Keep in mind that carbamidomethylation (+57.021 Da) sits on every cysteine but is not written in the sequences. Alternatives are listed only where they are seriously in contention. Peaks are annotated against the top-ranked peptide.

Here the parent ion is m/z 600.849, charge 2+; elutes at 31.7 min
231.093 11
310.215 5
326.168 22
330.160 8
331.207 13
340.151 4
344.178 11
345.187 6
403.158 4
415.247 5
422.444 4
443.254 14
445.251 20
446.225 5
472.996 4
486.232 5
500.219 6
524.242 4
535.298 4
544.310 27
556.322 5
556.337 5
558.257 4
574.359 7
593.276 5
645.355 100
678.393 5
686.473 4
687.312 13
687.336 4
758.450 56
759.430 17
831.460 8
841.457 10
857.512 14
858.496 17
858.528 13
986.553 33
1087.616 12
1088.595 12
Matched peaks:
y_3 +GVR 331.207
y_4 +N 445.251
y_5 +V 544.310
y_6 +T 645.355
y_7 +I 758.450
y_8 +V 857.512
y_9 +E 986.553
y_10 +T 1087.616
b_3 +ITE 344.178
b_4 +V 443.254
b_5 +I 556.337
y_10-H2O^2 535.298
b_3-H2O 326.168
Best match: ITEVITVNGVR, 0.99
PTMs: none | Matched intensity: 63% | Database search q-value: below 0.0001 | Species: Caulobacter vibrioides | Precursor neutral mass: 1199.683 Da

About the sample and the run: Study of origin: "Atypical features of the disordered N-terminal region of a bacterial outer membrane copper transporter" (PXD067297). Source organism: Caulobacter vibrioides NA1000. Sample conditions: strain: NA1000; medium: PYE. The proteins underwent trypsin digestion. Spectra from timsTOF Pro.